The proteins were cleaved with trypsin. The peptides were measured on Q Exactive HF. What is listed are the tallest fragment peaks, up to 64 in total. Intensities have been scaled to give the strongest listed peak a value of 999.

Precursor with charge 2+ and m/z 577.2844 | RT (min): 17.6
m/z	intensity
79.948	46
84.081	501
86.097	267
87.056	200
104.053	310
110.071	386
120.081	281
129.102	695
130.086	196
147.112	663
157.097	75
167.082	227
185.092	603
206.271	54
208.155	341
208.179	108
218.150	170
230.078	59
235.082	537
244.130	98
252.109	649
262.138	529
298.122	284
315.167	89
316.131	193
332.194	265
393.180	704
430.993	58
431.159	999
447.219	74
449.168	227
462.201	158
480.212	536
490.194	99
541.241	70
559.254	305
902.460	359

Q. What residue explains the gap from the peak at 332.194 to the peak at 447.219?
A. They sit 115.025 apart, and that matches aspartate (D) (residue mass 115.027).

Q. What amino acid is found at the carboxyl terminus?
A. The residue is lysine (K).

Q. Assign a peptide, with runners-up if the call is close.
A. NHGGDILDNAK
Certainty: 0.99

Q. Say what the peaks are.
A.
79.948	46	?
84.081	501	imm K-NH3
86.097	267	imm L/I
87.056	200	a1
104.053	310	?
110.071	386	imm H
120.081	281	?
129.102	695	y1-H2O
130.086	196	y1-NH3
147.112	663	y1
157.097	75	?
167.082	227	?
185.092	603	?
206.271	54	?
208.155	341	?
208.179	108	?
218.150	170	y2
230.078	59	int(GGD)
235.082	537	b2-NH3
244.130	98	?
252.109	649	b2
262.138	529	?
298.122	284	?
315.167	89	y3-NH3
316.131	193	?
332.194	265	y3
393.180	704	?
430.993	58	?
431.159	999	?
447.219	74	y4
449.168	227	?
462.201	158	?
480.212	536	?
490.194	99	?
541.241	70	?
559.254	305	?
902.460	359	y9

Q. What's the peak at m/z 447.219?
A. m/z 447.219, ion y4, the last 4 residues (DNAK), charge 1+.